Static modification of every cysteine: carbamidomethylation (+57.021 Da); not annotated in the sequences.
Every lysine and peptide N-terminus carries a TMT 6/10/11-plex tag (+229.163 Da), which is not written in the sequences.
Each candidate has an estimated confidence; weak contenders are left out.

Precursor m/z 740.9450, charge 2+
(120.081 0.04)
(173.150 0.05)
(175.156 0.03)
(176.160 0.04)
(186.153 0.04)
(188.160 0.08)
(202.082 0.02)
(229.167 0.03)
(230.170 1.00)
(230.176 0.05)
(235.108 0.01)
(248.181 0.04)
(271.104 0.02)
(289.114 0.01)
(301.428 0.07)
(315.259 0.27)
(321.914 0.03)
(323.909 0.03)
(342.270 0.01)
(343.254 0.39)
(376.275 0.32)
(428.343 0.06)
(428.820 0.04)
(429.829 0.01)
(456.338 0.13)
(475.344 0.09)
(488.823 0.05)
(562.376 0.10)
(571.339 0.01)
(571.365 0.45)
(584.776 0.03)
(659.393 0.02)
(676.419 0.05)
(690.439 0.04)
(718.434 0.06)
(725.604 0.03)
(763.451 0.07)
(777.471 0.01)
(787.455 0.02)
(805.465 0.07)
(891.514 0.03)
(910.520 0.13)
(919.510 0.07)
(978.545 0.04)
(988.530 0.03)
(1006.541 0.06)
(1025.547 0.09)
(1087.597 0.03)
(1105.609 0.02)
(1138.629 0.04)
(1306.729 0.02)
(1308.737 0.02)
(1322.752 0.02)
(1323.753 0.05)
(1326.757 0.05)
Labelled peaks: 376.275 y1+; 475.344 y2+; 562.376 y3+; 676.419 y4+; 763.451 y5+; 910.520 y6+; 1025.547 y7+; 1138.629 y8+; 343.254 b1+; 456.338 b2+; 571.365 b3+; 718.434 b4+; 805.465 b5+; 919.510 b6+; 1006.541 b7+; 1105.609 b8+; 659.393 y4-NH3+; 787.455 b5-H2O+; 988.530 b7-H2O+; 1087.597 b8-H2O+; 315.259 a1+; 428.343 a2+; 690.439 a4+; 777.471 a5+; 891.514 a6+; 978.545 a7+; 202.082 int. SN; 235.108 int. FS; 271.104 int. SNS-H2O; 289.114 int. SNS; 120.081 Imm-F; 230.170 cleaved tag
Candidates, best first:
- LIDFSNSVK | 0.99
Mods: only the fixed ones
Chemical formula: C62[13C]8H115N13[15N]2O19
Calculated mass: 1479.8703 Da
Mass error: +3.5 ppm
Intensity explained: 82%
Bonds covered: 8 of 8
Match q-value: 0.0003
Protein match: Plastin-3 (Pls3, B1AX58)
Taxon: Mus musculus
Measured neutral mass: 1479.875 Da
Order not shown by the fragments: none

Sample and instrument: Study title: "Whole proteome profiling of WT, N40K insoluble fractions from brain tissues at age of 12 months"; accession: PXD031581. The sample was sourced from Mus musculus. Experimental condition: run type: fraction series; material: hippocampus; time: 12 months of age; extract: RIPA-insoluble fraction (8 M urea, 2% SDS); tmt mix: wild type and N40K transgenic; fraction: 29. The protease here was trypsin. The spectra come from Q Exactive HF, and fragmentation was by HCD.